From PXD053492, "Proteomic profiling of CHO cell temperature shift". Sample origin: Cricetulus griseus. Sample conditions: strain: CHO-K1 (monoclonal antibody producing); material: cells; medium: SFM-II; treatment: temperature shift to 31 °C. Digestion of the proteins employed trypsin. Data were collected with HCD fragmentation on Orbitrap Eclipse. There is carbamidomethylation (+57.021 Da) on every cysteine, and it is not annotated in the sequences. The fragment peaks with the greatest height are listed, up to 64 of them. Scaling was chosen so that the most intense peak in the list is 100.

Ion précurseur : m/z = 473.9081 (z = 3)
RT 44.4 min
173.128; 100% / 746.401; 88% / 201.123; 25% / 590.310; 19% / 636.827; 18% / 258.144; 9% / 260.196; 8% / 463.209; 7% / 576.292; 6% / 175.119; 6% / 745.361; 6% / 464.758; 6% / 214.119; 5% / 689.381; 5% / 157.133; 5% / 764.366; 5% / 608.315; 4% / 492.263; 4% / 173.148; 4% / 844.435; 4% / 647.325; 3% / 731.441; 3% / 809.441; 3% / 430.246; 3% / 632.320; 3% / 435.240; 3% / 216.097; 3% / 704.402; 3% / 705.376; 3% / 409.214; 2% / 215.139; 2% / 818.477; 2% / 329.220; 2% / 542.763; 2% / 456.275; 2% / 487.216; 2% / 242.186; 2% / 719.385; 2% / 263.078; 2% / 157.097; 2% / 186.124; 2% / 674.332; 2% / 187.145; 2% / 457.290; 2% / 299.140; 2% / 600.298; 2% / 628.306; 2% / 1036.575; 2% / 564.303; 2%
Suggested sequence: FGSRPEAVIQCR
Assignment confidence: 99%
Molecular formula: C60H98N20O18S | Precursor error: -4.5 ppm | Matched intensity: 36% | Bond coverage: 7 of 11 | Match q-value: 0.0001 | Species: Cricetulus griseus
Assigned peaks:
173.128; 100% (unassigned) / 746.401; 88% (y6) / 201.123; 25% (unassigned) / 590.310; 19% (unassigned) / 636.827; 18% (y11++) / 258.144; 9% (unassigned) / 260.196; 8% (unassigned) / 463.209; 7% (y3) / 576.292; 6% (y4) / 175.119; 6% (y1) / 745.361; 6% (b7) / 464.758; 6% (unassigned) / 214.119; 5% (unassigned) / 689.381; 5% (unassigned) / 157.133; 5% (unassigned) / 764.366; 5% (unassigned) / 608.315; 4% (y10++) / 492.263; 4% (unassigned) / 173.148; 4% (unassigned) / 844.435; 4% (b8) / 647.325; 3% (unassigned) / 731.441; 3% (unassigned) / 809.441; 3% (unassigned) / 430.246; 3% (unassigned) / 632.320; 3% (unassigned) / 435.240; 3% (unassigned) / 216.097; 3% (unassigned) / 704.402; 3% (unassigned) / 705.376; 3% (unassigned) / 409.214; 2% (unassigned) / 215.139; 2% (unassigned) / 818.477; 2% (unassigned) / 329.220; 2% (unassigned) / 542.763; 2% (unassigned) / 456.275; 2% (unassigned) / 487.216; 2% (unassigned) / 242.186; 2% (unassigned) / 719.385; 2% (unassigned) / 263.078; 2% (unassigned) / 157.097; 2% (unassigned) / 186.124; 2% (unassigned) / 674.332; 2% (b6) / 187.145; 2% (unassigned) / 457.290; 2% (unassigned) / 299.140; 2% (unassigned) / 600.298; 2% (unassigned) / 628.306; 2% (y11-NH3++) / 1036.575; 2% (unassigned) / 564.303; 2% (unassigned)